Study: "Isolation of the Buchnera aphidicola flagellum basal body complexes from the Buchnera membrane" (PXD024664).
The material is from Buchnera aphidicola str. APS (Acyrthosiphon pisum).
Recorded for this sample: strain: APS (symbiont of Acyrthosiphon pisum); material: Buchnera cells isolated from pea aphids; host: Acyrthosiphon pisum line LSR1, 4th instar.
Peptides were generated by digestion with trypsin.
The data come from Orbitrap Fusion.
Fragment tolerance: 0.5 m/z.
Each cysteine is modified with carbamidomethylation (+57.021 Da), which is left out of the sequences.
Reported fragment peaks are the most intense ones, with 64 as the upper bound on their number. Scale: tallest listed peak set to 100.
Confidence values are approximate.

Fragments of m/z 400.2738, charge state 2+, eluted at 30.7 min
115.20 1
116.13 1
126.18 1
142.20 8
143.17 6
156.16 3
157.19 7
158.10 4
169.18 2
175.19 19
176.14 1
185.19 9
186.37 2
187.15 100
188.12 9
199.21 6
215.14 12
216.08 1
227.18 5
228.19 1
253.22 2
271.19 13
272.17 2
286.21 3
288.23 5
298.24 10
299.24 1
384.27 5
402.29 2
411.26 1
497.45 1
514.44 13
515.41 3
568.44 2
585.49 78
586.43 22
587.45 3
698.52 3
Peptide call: TIALIIR
ID confidence: 0.99
Mods: none
Formula: C37H70N10O9
Calculated monoisotopic mass: 798.5327 Da
Mass error: +0.4 ppm
Explained intensity: 77%
Bond coverage: 5 of 6
Source protein: Flagellar M-ring protein (fliF, P57175)
Residues: 532-538
Stretches of unproven order: none
Fragment ions:
115.20 1 unknown
116.13 1 unknown
126.18 1 unknown
142.20 8 unknown
143.17 6 unknown
156.16 3 unknown
157.19 7 y(1)-H2O
158.10 4 unknown
169.18 2 unknown
175.19 19 y(1)
176.14 1 unknown
185.19 9 unknown
186.37 2 unknown
187.15 100 a(2)
188.12 9 unknown
199.21 6 unknown
215.14 12 b(2)
216.08 1 unknown
227.18 5 unknown
228.19 1 unknown
253.22 2 unknown
271.19 13 y(2)-NH3
272.17 2 unknown
286.21 3 b(3)
288.23 5 y(2)
298.24 10 unknown
299.24 1 unknown
384.27 5 y(3)-NH3
402.29 2 unknown
411.26 1 unknown
497.45 1 unknown
514.44 13 y(4)
515.41 3 y(4) 13C
568.44 2 unknown
585.49 78 y(5)
586.43 22 y(5) 13C
587.45 3 unknown
698.52 3 y(6)